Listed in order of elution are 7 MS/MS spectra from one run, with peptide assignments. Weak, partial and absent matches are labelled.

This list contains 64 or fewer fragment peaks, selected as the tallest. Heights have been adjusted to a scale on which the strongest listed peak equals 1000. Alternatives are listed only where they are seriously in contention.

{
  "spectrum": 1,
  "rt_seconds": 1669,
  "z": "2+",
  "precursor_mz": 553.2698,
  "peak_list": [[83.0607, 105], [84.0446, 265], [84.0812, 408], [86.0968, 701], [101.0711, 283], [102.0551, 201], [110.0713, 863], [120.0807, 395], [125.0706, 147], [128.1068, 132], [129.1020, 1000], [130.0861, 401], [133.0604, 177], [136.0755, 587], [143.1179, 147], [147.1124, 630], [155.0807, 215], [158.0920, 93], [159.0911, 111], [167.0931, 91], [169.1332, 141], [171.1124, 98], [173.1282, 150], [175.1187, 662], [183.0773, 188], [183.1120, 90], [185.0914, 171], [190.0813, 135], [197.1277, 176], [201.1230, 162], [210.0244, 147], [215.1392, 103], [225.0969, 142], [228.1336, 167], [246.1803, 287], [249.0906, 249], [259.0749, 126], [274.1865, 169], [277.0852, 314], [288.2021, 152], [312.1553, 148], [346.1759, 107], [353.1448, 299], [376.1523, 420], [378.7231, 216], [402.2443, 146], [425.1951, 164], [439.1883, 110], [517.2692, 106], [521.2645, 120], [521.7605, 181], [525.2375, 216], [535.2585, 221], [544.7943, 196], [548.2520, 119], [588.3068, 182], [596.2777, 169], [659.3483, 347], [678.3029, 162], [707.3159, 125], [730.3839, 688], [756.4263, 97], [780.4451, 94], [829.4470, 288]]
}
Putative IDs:
1. M(+15.99)EVAAADVQR: 99%
Interpreted peaks: 175.1187 = y1 | 402.2443 = y3 | 517.2692 = y4 | 588.3068 = y5 | 659.3483 = y6 | 730.3839 = y7 | 829.4470 = y8 | 277.0852 = b2 | 376.1523 = b3 | 158.0920 = y1-NH3 | 259.0749 = b2-H2O | 312.1553 = b3-CH4SO | 249.0906 = a2 | 521.2645 = parent-CH4SO++ | 84.0446 = Imm-E-H2O | 101.0711 = Imm-Q | 102.0551 = Imm-E

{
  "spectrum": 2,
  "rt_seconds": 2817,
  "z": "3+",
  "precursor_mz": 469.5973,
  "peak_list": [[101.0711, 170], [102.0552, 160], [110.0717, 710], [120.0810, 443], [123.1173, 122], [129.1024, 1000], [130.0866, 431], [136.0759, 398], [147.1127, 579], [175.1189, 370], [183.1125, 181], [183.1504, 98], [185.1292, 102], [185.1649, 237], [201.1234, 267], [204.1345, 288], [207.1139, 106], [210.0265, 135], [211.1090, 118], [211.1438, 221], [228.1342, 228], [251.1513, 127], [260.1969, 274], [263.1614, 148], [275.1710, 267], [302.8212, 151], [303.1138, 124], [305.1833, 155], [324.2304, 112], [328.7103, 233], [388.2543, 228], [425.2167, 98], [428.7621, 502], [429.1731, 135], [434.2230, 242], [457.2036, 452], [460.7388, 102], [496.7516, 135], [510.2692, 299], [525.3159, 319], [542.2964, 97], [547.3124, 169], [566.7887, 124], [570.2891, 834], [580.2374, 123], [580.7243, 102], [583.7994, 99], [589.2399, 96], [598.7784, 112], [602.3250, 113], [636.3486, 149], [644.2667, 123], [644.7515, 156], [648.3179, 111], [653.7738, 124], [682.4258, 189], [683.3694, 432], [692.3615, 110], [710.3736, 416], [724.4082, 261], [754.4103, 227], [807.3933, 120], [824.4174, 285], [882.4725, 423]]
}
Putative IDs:
1. (+42.01)-REELLAQHLAGK: 65%
Interpreted peaks: 147.1127 = y1 | 204.1345 = y2 | 275.1710 = y3 | 388.2543 = y4 | 525.3159 = y5 | 263.1614 = y5++ | 724.4082 = y7 | 457.2036 = b3 | 570.2891 = b4 | 683.3694 = b5 | 754.4103 = b6 | 882.4725 = b7 | 510.2692 = b8++ | 602.3250 = b10++ | 129.1024 = y1-H2O | 130.0866 = y1-NH3 | 636.3486 = y6-NH3 | 542.2964 = a4 | 101.0711 = Imm-Q | 102.0552 = Imm-E | 110.0717 = Imm-H

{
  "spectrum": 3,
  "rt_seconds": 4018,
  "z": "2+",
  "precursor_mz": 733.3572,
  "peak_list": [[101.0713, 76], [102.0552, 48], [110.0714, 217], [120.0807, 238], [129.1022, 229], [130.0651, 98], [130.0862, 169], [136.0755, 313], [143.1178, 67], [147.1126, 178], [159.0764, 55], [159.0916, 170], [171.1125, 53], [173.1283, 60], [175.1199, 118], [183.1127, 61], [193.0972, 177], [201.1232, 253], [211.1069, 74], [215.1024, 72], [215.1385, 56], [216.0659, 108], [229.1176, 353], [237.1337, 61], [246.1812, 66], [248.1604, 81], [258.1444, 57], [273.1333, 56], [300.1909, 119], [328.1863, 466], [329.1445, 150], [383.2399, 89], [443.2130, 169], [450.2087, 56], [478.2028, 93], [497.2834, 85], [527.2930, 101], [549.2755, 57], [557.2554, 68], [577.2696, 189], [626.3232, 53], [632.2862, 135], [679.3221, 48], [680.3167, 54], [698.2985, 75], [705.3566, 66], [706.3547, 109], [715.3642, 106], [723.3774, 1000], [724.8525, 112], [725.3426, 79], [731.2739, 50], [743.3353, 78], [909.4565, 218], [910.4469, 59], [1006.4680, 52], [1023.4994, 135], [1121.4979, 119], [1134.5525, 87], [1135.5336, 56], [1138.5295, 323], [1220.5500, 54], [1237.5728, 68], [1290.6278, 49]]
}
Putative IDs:
1. (+27.99)-SIVDNWPENHVK: 85%
Interpreted peaks: 147.1126 = y1 | 246.1812 = y2 | 383.2399 = y3 | 497.2834 = y4 | 626.3232 = y5 | 723.3774 = y6 | 909.4565 = y7 | 1023.4994 = y8 | 1138.5295 = y9 | 229.1176 = b2 | 328.1863 = b3 | 443.2130 = b4 | 557.2554 = b5 | 743.3353 = b6 | 129.1022 = y1-H2O | 130.0862 = y1-NH3 | 706.3547 = y6-NH3 | 1006.4680 = y8-NH3 | 1121.4979 = y9-NH3 | 211.1069 = b2-H2O | 201.1232 = a2 | 300.1909 = a3 | 215.1024 = int(VD) | 237.1337 = int(HV) | 329.1445 = int(VDN) | 478.2028 = int(PENH) | 577.2696 = int(PENHV) | 102.0552 = Imm-E | 110.0714 = Imm-H | 159.0916 = Imm-W

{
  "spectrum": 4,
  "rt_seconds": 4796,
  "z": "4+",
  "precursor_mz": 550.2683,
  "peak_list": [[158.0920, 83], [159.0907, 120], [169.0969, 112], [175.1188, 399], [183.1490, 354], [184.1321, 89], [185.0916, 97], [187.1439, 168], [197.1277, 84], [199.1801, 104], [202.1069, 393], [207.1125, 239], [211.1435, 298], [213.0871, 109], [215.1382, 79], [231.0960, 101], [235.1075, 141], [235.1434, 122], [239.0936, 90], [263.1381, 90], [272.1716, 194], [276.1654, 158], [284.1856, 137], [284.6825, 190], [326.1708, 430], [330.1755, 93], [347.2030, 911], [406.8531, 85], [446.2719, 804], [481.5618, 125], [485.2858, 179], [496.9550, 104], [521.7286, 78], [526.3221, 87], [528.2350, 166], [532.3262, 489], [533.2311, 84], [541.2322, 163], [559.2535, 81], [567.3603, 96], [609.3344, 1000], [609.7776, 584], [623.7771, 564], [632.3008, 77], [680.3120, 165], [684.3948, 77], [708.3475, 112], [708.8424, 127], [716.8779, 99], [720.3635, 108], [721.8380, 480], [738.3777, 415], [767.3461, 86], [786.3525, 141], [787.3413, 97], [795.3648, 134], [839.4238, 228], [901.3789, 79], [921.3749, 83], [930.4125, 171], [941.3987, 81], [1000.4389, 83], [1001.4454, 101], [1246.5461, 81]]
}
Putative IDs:
1. (+26.02)-IADPEHDHTGFLTEYVATR: 85%
Interpreted peaks: 175.1188 = y1 | 276.1654 = y2 | 347.2030 = y3 | 446.2719 = y4 | 609.3344 = y5 | 738.3777 = y6 | 839.4238 = y7 | 211.1435 = b2 | 326.1708 = b3 | 521.7286 = b9++ | 1246.5461 = b11 | 623.7771 = b11++ | 680.3120 = b12++ | 795.3648 = b14++ | 158.0920 = y1-NH3 | 330.1755 = y3-NH3 | 720.3635 = y6-H2O | 541.2322 = b10-H2O++ | 721.8380 = b13-H2O++ | 183.1490 = a2 | 185.0916 = int(DP-CO) | 187.1439 = int(LT-CO) | 197.1277 = int(LT-H2O) | 213.0871 = int(DP) | 215.1382 = int(LT) | 231.0960 = int(TE) | 235.1434 = int(YV-CO) | 263.1381 = int(YV)

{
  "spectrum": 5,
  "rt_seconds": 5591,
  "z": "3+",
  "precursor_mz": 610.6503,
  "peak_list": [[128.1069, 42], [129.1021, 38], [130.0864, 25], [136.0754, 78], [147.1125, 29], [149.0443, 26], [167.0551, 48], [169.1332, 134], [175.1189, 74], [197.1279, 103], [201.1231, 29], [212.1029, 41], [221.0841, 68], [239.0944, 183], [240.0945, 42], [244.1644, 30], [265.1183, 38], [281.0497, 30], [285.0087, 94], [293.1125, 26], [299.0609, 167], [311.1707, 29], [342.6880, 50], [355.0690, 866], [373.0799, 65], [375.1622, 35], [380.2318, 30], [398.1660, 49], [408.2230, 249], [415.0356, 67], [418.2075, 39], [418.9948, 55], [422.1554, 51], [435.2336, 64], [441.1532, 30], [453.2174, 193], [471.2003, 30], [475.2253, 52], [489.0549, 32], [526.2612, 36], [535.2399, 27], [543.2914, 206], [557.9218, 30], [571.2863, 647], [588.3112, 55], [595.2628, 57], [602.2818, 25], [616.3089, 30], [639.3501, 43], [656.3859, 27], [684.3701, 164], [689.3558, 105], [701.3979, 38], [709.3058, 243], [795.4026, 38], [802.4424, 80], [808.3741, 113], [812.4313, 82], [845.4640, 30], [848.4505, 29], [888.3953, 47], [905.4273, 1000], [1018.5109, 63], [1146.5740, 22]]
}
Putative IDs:
1. (+26.02)-LGPNYLQIPVNC(+57.02)PYR: 90%
Interpreted peaks: 175.1189 = y1 | 435.2336 = y3 | 595.2628 = y4 | 709.3058 = y5 | 808.3741 = y6 | 905.4273 = y7 | 453.2174 = y7++ | 1018.5109 = y8 | 1146.5740 = y9 | 197.1279 = b2 | 408.2230 = b4 | 571.2863 = b5 | 684.3701 = b6 | 812.4313 = b7 | 418.2075 = y3-NH3 | 888.3953 = y7-NH3 | 795.4026 = b7-NH3 | 169.1332 = a2 | 543.2914 = a5 | 212.1029 = int(PN) | 311.1707 = int(PVN) | 375.1622 = int(PNY) | 471.2003 = int(PVNC(+57.02)) | 616.3089 = int(PNYLQ) | 136.0754 = Imm-Y

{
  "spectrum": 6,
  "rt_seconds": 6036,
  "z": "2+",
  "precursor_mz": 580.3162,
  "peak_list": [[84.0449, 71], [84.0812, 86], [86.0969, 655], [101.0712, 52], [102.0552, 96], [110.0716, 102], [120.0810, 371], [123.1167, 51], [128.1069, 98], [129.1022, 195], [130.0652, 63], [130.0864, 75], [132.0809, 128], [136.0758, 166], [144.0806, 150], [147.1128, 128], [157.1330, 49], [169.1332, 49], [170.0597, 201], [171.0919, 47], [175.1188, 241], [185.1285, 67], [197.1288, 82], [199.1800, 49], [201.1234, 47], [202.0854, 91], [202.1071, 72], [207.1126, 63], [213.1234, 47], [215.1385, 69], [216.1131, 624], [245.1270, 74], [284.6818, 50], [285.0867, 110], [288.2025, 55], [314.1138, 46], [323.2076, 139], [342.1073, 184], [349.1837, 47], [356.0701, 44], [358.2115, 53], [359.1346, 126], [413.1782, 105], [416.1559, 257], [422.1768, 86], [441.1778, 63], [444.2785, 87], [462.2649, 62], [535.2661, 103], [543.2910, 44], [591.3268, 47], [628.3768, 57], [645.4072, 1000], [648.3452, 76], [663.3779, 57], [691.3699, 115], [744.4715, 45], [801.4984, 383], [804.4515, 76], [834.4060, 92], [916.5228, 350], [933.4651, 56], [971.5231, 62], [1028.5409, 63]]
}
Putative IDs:
1. (+57.02)-WDGVPFILR: 80%
2. WD(+57.02)GVPFILR: 5%
Interpreted peaks (best match): 175.1188 = y1 | 288.2025 = y2 | 645.4072 = y5 | 323.2076 = y5++ | 744.4715 = y6 | 801.4984 = y7 | 916.5228 = y8 | 359.1346 = b2 | 416.1559 = b3 | 628.3768 = y5-NH3 | 216.1131 = a1 | 169.1332 = int(VP-CO) | 197.1288 = int(VP) | 245.1270 = int(PF) | 358.2115 = int(PFI) | 86.0969 = Imm-L/I | 120.0810 = Imm-F

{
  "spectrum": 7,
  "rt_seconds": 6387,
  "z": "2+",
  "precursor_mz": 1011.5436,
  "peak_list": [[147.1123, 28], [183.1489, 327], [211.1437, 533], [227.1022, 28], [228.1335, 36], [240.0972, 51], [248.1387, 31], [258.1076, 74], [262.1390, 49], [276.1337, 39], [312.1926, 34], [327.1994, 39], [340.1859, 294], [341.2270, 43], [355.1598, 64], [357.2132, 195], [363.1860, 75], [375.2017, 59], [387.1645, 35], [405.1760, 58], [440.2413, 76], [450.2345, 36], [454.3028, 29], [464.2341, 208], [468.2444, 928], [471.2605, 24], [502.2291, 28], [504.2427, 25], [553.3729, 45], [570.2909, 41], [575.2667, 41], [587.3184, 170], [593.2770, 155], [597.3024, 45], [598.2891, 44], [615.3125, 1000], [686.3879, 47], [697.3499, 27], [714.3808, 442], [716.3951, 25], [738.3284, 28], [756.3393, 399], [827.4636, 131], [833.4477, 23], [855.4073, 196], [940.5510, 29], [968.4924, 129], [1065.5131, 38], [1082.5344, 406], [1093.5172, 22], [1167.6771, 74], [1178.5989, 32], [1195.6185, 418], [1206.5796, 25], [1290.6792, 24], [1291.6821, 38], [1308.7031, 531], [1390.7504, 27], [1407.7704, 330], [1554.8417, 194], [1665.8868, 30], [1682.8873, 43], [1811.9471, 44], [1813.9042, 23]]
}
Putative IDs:
1. (+26.02)-LAEQFVLLNLVYETTDK: 80%
Interpreted peaks: 147.1123 = y1 | 262.1390 = y2 | 363.1860 = y3 | 464.2341 = y4 | 593.2770 = y5 | 756.3393 = y6 | 855.4073 = y7 | 968.4924 = y8 | 1082.5344 = y9 | 1195.6185 = y10 | 1308.7031 = y11 | 1407.7704 = y12 | 1554.8417 = y13 | 1682.8873 = y14 | 1811.9471 = y15 | 211.1437 = b2 | 340.1859 = b3 | 468.2444 = b4 | 615.3125 = b5 | 714.3808 = b6 | 827.4636 = b7 | 940.5510 = b8 | 1167.6771 = b10 | 575.2667 = y5-H2O | 738.3284 = y6-H2O | 1065.5131 = y9-NH3 | 1178.5989 = y10-NH3 | 1291.6821 = y11-NH3 | 1390.7504 = y12-NH3 | 450.2345 = b4-H2O | 597.3024 = b5-H2O | 598.2891 = b5-NH3 | 697.3499 = b6-NH3 | 183.1489 = a2 | 312.1926 = a3 | 587.3184 = a5 | 686.3879 = a6 | 228.1335 = int(LN) | 240.0972 = int(EQ-H2O) | 248.1387 = int(QF-CO) | 258.1076 = int(EQ) | 276.1337 = int(QF) | 327.1994 = int(NLV) | 375.2017 = int(QFV) | 387.1645 = int(EQF-H2O) | 405.1760 = int(EQF) | 454.3028 = int(LLNL) | 504.2427 = int(EQFV)

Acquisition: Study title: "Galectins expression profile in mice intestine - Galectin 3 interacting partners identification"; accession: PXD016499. The sample originates from Mus musculus. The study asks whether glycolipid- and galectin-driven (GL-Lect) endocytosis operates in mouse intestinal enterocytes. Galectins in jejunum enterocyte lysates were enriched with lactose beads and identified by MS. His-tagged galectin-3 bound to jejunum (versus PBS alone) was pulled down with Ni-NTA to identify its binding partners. Conditions of this sample: strain: C57BL/6; material: jejunum enterocytes. Digestion enzyme: trypsin. How were the ions fragmented? By HCD.